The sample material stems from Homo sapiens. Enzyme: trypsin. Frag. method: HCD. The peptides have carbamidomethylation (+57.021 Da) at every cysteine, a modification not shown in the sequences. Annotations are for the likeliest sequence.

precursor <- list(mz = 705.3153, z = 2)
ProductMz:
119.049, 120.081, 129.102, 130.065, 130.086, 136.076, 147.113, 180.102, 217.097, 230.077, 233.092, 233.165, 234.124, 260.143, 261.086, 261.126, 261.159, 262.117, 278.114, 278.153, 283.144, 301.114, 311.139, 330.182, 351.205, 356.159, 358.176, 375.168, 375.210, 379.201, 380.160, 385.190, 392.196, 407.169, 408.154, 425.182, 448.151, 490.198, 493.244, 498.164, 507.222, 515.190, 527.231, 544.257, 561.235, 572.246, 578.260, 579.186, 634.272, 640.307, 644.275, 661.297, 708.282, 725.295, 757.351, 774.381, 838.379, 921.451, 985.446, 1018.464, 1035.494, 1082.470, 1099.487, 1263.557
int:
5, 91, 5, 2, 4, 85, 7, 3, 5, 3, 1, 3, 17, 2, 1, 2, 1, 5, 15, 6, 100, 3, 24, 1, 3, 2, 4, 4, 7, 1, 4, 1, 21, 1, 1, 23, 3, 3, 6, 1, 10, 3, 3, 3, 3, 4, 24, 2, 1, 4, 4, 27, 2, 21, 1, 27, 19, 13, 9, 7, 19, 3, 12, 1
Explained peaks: y(1) = 147.113, y(2) = 278.153, y(3) = 392.196, y(4) = 507.222, y(5) = 578.260, y(6) = 725.295, y(7) = 838.379, y(8) = 985.446, y(9) = 1099.487, b(2) = 311.139, b(3) = 425.182, b(4) = 572.246, y(1)-H2O = 129.102, y(1)-NH3 = 130.086, y(2)-H2O = 260.143, y(2)-NH3 = 261.126, y(3)-NH3 = 375.168, y(4)-NH3 = 490.198, y(5)-NH3 = 561.235, y(6)-CH4SO = 661.297, y(7)-CH4SO = 774.381, y(8)-CH4SO = 921.451, y(9)-CH4SO = 1035.494, y(9)-NH3 = 1082.470, b(3)-H2O = 407.169, b(3)-NH3 = 408.154, a(2) = 283.144, a(4) = 544.257, internal DN = 230.077, internal FL-CO = 233.165, internal NF-CO = 234.124, internal FL = 261.159, internal NF = 262.117, internal YN = 278.114, internal ADN = 301.114, internal M(+15.99)ADN = 448.151, Imm-F = 120.081, Imm-Y = 136.076
Candidate sequences:
#1 FYNFLM(+15.99)ADNMK - confident
PTMs: oxidation on M6; Calculated monoisotopic mass: 1408.6155 Da; Share of listed intensity explained: 89%; Protein: Monoacylglycerol lipase ABHD2 (ABHD2, P08910); Taxon: Homo sapiens; Measured neutral mass: 1408.616 Da; Order not fixed by the main ion series: F1-Y2